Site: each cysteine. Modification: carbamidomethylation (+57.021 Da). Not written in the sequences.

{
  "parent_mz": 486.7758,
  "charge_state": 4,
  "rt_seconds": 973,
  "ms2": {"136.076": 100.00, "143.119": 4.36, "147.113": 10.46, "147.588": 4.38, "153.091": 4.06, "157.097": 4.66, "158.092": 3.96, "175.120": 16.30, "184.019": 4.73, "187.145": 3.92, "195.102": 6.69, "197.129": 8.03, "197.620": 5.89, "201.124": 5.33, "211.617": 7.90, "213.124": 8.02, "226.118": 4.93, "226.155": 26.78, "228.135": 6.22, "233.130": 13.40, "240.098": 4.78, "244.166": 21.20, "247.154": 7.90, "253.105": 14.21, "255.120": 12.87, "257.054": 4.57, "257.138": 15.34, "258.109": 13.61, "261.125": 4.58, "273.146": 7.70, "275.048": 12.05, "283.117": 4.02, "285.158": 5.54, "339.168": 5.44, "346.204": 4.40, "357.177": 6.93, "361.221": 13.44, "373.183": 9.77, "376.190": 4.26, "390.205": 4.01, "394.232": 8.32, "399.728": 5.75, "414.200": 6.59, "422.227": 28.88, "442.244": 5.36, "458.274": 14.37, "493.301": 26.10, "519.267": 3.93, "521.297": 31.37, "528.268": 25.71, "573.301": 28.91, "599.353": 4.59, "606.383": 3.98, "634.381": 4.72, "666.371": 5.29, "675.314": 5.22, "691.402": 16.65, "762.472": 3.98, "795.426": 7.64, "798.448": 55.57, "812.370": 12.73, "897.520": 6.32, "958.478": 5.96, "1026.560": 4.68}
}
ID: RHGAVLGVQEVPKPDVSR
Assignment confidence: 99%
Calculated mass: 1943.0701 Da
Precursor mass error: +2.1 ppm
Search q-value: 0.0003
Protein match: UTP--glucose-1-phosphate uridylyltransferase (galU, A0A0K2GG59)
Location: 153-170
Taxon: Nitrospira moscoviensis
Precursor neutral mass: 1943.074 Da
Order not shown by the fragments: R1-H2, G3-A4, V8-Q9, P12-K13, P14-D15, V16-S17
Ion assignments: b(2)^2 147.588 | y(1)-NH3 158.092 | y(1) 175.120 | b(4)^2 211.617 | internal GAV 228.135 | internal GVQ 285.158 | internal VQE-H2O 339.168 | b(7)^2 346.204 | internal VQE 357.177 | y(3) 361.221 | a(4) 394.232 | y(7)^2 399.728 | internal GVQE 414.200 | b(4) 422.227 | a(5) 493.301 | b(5) 521.297 | y(5) 573.301 | a(6) 606.383 | b(6) 634.381 | b(7) 691.402 | y(7) 798.448 | y(8) 897.520 | y(9) 1026.560

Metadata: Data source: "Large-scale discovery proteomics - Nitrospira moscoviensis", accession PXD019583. The sample was taken from Nitrospira moscoviensis. Sample details: strain: M-1; genome: NZ_CP011801.1; material: cells; medium: NOB mineral salts medium with nitrite; setting: membrane bioreactor, steady state; extract: membrane protein fraction (DDM solubilised). Digestion protease: trypsin. Data acquired on Q Exactive.